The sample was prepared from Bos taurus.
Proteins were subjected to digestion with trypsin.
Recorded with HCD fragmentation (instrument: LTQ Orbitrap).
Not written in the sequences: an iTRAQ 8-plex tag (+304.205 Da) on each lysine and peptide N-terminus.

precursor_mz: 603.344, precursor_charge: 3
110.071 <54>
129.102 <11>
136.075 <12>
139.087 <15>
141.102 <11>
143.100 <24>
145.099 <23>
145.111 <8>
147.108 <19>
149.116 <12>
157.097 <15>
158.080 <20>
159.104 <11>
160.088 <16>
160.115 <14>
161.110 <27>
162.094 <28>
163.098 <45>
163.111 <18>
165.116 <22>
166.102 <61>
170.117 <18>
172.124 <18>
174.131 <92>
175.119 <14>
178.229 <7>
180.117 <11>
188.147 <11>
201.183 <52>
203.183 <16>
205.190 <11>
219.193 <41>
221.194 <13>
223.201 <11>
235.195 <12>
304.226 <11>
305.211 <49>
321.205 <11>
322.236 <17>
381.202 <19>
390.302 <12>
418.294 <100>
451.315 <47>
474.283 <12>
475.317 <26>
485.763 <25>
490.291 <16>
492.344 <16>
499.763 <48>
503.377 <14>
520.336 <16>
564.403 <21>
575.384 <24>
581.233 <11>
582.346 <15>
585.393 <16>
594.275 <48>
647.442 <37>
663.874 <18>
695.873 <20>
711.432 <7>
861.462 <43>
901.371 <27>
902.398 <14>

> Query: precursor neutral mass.
It comes to 1807.010 Da, via (m/z − 1.00728) × 3.

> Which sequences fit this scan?
LPSGSDHVM(ox)LK - 99%

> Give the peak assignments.
451.315 (y1) | 564.403 (y2) | 711.432 (y3) | 474.283 (y5 2+) | 695.873 (y10 2+) | 418.294 (b1) | 861.462 (b6) | 499.763 (b7 2+) | 390.302 (a1) | 581.233 (int(PSGSDH)) | 110.071 (imm. H) | 305.211 (tag ion)

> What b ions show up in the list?
b1, b6 and b7.

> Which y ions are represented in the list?
y1, y2, y3, y5 and y10.

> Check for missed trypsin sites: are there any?
There are none.

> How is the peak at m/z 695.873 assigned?
Ion y10 2+ is the peak at m/z 695.873: the last 10 residues (PSGSDHVMLK), charge 2+.